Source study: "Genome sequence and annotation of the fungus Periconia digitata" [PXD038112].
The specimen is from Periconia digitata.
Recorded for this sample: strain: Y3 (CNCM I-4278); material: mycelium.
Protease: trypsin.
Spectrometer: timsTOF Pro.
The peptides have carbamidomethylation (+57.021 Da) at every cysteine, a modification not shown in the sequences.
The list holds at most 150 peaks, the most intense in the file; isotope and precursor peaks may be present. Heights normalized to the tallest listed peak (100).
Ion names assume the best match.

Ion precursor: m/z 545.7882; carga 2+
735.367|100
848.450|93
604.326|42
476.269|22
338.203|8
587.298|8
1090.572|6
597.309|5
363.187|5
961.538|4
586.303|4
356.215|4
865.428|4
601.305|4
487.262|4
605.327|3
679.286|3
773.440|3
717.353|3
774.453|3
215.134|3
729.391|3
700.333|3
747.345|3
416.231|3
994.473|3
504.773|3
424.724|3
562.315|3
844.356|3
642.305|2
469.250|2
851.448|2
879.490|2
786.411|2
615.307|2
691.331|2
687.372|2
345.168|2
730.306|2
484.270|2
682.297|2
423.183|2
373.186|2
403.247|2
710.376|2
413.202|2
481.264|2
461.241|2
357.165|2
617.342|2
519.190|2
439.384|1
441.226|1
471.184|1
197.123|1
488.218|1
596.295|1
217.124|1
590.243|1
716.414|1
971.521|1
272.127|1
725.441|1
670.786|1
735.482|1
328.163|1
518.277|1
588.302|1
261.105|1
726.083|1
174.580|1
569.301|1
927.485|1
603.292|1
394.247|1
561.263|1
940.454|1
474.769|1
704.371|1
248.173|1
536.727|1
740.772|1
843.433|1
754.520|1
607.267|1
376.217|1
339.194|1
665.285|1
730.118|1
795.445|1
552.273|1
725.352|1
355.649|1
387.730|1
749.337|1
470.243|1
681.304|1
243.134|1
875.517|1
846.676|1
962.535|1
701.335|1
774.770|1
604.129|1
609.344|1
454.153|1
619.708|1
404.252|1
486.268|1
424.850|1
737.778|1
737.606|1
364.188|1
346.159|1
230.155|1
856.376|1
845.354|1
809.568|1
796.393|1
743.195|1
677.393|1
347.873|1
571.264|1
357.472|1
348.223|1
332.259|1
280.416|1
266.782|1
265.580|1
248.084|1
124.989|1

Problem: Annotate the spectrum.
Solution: 363.19 is y3+, 476.27 is y4+, 604.33 is y5+, 735.37 is y6+, 848.45 is y7+, 424.72 is y7++, 961.54 is y8+, 481.26 is y8++, 243.13 is b2+, 356.22 is b3+, 487.26 is b4+, 615.31 is b5+, 843.43 is b7+, 346.16 is y3-NH3+, 587.30 is y5-NH3+, 717.35 is y6-H2O+, 338.20 is b3-H2O+, 469.25 is b4-H2O+, 597.31 is b5-H2O+, 710.38 is b6-H2O+, 215.13 is a2+, 1090.57 is precursor+, 373.19 is internal LMQ, 486.27 is internal LLMQ, 488.22 is internal MQID, 364.19 is y3+ isotope, 588.30 is y5-NH3+ isotope, 605.33 is y5+ isotope, 962.54 is y8+ isotope

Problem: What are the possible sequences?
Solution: ELLMQIDTK
Match confidence: 99%

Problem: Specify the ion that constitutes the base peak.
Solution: The ion y6+ gives the peak at m/z 735.367; it corresponds to the last 6 residues (MQIDTK), charge 1+.